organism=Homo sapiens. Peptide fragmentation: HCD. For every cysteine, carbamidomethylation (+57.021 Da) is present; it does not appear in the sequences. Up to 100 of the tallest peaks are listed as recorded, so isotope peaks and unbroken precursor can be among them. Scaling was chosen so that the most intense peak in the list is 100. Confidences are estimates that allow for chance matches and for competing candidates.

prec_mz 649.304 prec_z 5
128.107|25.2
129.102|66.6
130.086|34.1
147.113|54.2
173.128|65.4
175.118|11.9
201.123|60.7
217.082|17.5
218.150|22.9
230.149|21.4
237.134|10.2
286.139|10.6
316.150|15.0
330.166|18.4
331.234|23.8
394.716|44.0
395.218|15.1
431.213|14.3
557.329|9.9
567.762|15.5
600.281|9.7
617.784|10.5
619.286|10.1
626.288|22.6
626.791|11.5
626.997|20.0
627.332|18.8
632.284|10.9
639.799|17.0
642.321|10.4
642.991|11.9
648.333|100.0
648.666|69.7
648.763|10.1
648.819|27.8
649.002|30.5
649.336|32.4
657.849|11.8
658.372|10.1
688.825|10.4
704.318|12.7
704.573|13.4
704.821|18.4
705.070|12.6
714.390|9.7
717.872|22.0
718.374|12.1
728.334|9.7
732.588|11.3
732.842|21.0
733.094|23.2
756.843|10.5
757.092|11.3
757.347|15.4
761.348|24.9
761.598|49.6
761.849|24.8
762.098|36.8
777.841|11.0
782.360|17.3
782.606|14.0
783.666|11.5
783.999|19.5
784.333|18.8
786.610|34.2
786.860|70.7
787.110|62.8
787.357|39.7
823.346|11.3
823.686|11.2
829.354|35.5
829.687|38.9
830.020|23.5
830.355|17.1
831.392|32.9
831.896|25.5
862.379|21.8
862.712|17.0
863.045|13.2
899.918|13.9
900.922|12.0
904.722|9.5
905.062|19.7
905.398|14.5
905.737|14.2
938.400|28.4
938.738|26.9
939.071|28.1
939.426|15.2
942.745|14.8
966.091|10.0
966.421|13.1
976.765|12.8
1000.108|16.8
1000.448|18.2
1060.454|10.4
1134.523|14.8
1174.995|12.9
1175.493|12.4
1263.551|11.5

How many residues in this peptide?
Number of residues: 28.

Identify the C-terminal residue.
Lysine, i.e. K.

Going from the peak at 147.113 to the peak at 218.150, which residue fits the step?
The gap amounts to 71.037; the matching residue is alanine (A) at residue mass 71.037.

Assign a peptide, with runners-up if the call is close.
1) VTDLTKVHTECCHGDLLECADDRADLAK	99%

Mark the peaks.
  147.11 y1
  218.15 y2
  331.23 y3
  394.72 y7 2+
  1134.52 y10
  567.76 y10 2+
  1263.55 y11
  632.28 y11 2+
  688.83 y12 2+
  831.39 y15 2+
  899.92 y16 2+
  600.28 y16 3+
  1175.00 y20 2+
  783.67 y20 3+
  829.35 y21 3+
  862.38 y22 3+
  905.06 y23 3+
  201.12 b2
  316.15 b3
  658.37 b6
  129.10 y1-H2O
  130.09 y1-NH3
  782.36 b13-H2O 2+
  173.13 a2
  286.14 int. GDL
  330.17 int. TDL
  431.21 int. TDLT
  395.22 y7 2+ 13C
  784.00 y20 3+ 13C
  784.33 y20 3+ 13C2
  829.69 y21 3+ 13C
  830.02 y21 3+ 13C2
  830.36 y21 3+ 13C3
  831.90 y15 2+ 13C
  862.71 y22 3+ 13C
  863.05 y22 3+ 13C2
  905.40 y23 3+ 13C
  905.74 y23 3+ 13C2
  1175.49 y20 2+ 13C

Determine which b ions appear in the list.
b2, b3 and b6.

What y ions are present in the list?
y1, y2, y3, y7, y10, y11, y12, y15, y16, y20, y21, y22 and y23.